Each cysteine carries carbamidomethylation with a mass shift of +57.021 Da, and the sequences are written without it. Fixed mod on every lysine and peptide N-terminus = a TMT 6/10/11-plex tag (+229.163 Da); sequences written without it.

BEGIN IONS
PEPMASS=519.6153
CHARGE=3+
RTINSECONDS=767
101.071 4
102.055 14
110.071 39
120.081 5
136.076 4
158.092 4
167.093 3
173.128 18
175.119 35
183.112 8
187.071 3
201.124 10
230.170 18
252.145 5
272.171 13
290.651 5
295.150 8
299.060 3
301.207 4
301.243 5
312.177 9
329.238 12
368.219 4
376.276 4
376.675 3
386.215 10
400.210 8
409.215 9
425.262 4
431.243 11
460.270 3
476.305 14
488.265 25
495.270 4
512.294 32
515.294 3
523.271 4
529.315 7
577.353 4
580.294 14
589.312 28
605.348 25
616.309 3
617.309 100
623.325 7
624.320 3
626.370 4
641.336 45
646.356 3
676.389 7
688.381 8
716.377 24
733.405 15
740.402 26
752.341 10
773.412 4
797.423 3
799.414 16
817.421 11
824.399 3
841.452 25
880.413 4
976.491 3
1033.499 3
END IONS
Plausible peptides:
1. SGGGEVTVESLHR (confidence 90%)
Modified residues: only the fixed ones | Calculated mass: 1555.8157 Da | Mass error: +5.4 ppm | Share of listed intensity explained: 69% | Bonds covered: 10 of 12 | Protein's organism: Gallus gallus | Neutral mass: 1555.824 Da
Peak labels: immonium E at 102.055 | immonium H at 110.071 | y(1)-NH3 at 158.092 | int. VT-CO at 173.128 | y(1) at 175.119 | int. VT-H2O at 183.112 | int. GE at 187.071 | int. VT at 201.124 | intact tag at 230.170 | y(2)-NH3 at 295.150 | y(2) at 312.177 | y(3) at 425.262 | b(3) at 431.243 | a(4) at 460.270 | b(4) at 488.265 | y(4)-NH3 at 495.270 | y(4) at 512.294 | a(5) at 589.312 | b(5) at 617.309 | y(5)-H2O at 623.325 | y(5) at 641.336 | a(6) at 688.381 | b(6) at 716.377 | y(6) at 740.402 | b(7)-H2O at 799.414 | b(7) at 817.421 | y(7) at 841.452
Likely also present: VFEAGAGDGHNPR [z=3] - y(2) at 272.171 | y(3) at 386.215 | b(2) at 476.305 | y(4) at 523.271 | y(5) at 580.294 | b(3) at 605.348 | b(4) at 676.389 | b(5) at 733.405 | y(7) at 752.341 | b(8) at 976.491

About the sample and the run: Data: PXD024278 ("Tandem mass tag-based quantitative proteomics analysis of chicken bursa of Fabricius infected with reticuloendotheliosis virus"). Species of origin: Gallus gallus. Conditions of this sample: strain: specific-pathogen-free chicken; material: bursa of Fabricius; fraction: 5. Cleavage enzyme: trypsin. Instrument and fragmentation method: Q Exactive Plus, HCD.